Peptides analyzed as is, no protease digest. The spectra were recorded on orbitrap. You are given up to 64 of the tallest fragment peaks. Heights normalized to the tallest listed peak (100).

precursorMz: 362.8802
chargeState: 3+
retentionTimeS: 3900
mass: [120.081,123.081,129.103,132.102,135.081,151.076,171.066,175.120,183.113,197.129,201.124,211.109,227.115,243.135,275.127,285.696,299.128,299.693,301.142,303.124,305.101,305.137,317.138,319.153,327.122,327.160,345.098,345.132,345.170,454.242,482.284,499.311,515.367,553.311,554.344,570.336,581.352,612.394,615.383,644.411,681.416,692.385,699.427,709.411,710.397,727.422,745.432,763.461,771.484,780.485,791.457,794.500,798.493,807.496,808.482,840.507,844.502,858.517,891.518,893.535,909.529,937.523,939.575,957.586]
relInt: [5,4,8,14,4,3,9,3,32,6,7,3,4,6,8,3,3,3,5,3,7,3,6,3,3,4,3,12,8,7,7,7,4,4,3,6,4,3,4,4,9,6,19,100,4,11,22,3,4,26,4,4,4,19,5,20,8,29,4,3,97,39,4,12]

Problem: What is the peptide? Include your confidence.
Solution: EVSRVRVEL (99%)

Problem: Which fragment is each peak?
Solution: y1+ = 132.102 | y5+ = 615.383 | y6+ = 771.484 | y7+ = 858.517 | y8+ = 957.586 | b6+ = 727.422 | y2-H2O+ = 243.135 | y7-H2O+ = 840.507 | y8-H2O+ = 939.575 | b2-H2O+ = 211.109 | b4-H2O+ = 454.242 | b5-H2O+ = 553.311 | b6-H2O+ = 709.411 | b6-NH3+ = 710.397 | b7-H2O+ = 808.482 | b8-H2O+ = 937.523 | a2+ = 201.124 | a6+ = 699.427 | internal-SRVR = 499.311